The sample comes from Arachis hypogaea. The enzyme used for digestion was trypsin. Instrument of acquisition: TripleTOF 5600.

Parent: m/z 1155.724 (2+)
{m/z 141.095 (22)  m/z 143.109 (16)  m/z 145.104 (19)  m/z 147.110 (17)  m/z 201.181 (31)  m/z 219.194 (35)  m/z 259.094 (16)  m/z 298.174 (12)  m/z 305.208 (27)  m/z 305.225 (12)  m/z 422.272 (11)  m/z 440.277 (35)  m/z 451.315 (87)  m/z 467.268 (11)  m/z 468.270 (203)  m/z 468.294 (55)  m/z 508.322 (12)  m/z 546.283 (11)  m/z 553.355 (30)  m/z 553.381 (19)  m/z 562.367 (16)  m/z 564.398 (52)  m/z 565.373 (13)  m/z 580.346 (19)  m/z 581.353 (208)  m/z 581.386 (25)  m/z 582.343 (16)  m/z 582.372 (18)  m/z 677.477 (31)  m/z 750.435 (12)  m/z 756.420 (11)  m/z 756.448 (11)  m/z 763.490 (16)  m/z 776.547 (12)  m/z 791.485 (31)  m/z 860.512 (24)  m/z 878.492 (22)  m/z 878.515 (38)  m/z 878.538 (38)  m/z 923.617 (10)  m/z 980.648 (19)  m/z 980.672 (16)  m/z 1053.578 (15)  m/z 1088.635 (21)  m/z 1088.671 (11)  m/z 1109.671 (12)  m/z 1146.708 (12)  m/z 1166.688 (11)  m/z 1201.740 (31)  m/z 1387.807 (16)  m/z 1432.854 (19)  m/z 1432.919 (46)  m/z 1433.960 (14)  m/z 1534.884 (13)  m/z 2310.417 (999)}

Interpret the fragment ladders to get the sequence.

The precursor ion at m/z 1155.724 carries charge 2+, so its neutral mass is 2309.433 Da.

The y ladder begins at 19.018 (water plus a proton) and is read from the C-terminus:
y1 451.315: +432.297 = K(+304.21)
y2 564.398: +113.083 = L/I
y3 677.477: +113.079 = L/I
y4 776.547: +99.070 = V
y5 923.617: +147.070 = F
y6 980.648: +57.031 = G
y7 1109.671: +129.023 = E
Step from the last y ion to MH+: 1200.77 = a gap of unknown composition

Reading from the N-terminal end, the b series starts at a proton (1.007):
b1 468.270: +467.263 = Y with the terminal +304.21
b2 581.353: +113.083 = L/I
b4 791.485: +210.132 = a mass that would fit L/I + P
b 1088.671: +297.186 = a gap of unknown composition
b 1201.740: +113.069 = L/I
b 1387.807: +186.067 = a mass that would fit W, or A + D, or E + G
b 1534.884: +147.077 = F

Result: [iTRAQ8plex]-YL<gap 210.132><gap 297.186>LEGFVLLK[iTRAQ8plex], incomplete where a mass is shown. L is written for L/I.

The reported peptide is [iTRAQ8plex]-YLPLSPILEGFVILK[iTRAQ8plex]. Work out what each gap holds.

210.132 = PL (calculated 210.137)
297.186 = SPI (calculated 297.169)
The whole peptide comes to 2309.422 Da, against 2309.433 measured.

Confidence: 99%
Annotation: precursor+ 2310.417, b(2)+ 581.353, b(1)+ 468.270, y(1)+ 451.315, y(2)+ 564.398, y(10)+ 1432.919, b(5)+ 878.538, a(1)+ 440.277, y(3)+ 677.477, b(4)+ 791.485, b(8)+ 1201.740, a(2)+ 553.355, intact tag 305.208, b(5)-H2O+ 860.512, y(6)+ 980.648, b(10)+ 1387.807, b(11)+ 1534.884, y(7)+ 1109.671, precursor-H2O++ 1146.708, y(4)+ 776.547, int PLS 298.174, b(7)+ 1088.671, y(5)+ 923.617